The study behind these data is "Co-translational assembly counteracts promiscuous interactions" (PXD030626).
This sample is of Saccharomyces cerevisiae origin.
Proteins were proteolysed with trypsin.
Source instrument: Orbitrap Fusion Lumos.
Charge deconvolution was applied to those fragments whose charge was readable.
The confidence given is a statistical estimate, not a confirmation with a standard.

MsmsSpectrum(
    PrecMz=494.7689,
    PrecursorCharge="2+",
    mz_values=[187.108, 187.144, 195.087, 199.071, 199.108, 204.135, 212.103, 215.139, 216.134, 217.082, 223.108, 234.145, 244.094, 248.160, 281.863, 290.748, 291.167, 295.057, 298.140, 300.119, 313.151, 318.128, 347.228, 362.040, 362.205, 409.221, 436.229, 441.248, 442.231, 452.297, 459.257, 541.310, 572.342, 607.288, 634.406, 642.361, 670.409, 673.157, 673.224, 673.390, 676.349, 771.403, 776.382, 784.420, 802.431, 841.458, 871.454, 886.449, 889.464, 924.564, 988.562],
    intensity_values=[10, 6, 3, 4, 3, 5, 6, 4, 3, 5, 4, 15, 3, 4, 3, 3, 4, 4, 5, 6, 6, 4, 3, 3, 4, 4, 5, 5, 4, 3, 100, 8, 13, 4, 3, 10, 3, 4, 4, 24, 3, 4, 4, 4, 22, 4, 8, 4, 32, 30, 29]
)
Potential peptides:
- VSETIPNTK [0.99]
PTMs: none
Chemical formula: C42H73N11O16
Error: -0.4 ppm
Bond coverage: 7 of 8
From protein: General negative regulator of transcription subunit 1 (CDC39, P25655)
Organism: Saccharomyces cerevisiae
Observed mass: 987.523 Da
Stretches of unproven order: T8-K9
Fragment annotation:
* 187.108 = b2
* 187.144 = int. TI-CO
* 199.071 = int. SE-H2O
* 212.103 = int. PN
* 215.139 = int. TI
* 217.082 = int. SE
* 248.160 = y2
* 298.140 = b3-H2O
* 300.119 = int. SET-H2O
* 313.151 = int. PNT
* 318.128 = int. SET
* 362.205 = y3
* 436.229 = y8-H2O²⁺
* 441.248 = y4-H2O
* 442.231 = y4-NH3
* 459.257 = y4
* 572.342 = y5
* 673.390 = y6
* 784.420 = y7-H2O
* 802.431 = y7
* 871.454 = y8-H2O
* 889.464 = y8